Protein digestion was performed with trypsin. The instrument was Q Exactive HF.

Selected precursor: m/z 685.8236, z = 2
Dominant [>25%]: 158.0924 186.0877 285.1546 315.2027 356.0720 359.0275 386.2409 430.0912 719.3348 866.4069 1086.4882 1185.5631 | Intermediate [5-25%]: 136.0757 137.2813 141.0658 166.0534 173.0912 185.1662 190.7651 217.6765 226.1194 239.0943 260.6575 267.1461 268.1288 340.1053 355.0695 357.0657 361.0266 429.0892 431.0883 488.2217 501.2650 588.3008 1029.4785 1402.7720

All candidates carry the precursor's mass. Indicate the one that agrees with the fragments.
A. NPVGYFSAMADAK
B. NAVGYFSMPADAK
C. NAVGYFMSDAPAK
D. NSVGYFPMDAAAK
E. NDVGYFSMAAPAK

C, NAVGYFMSDAPAK. How many b and y ions does each candidate match? 0 for A, 8 for B, 11 for C, 0 for D and 2 for E.

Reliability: 0.99
Ions assigned:
136.0757,imm. Y
158.0924,a2
186.0877,b2
267.1461,b3-H2O
268.1288,b3-NH3
285.1546,b3
315.2027,y3
386.2409,y4
488.2217,b5-NH3
501.2650,y5
588.3008,y6
719.3348,y7
866.4069,y8
1029.4785,y9
1086.4882,y10
1185.5631,y11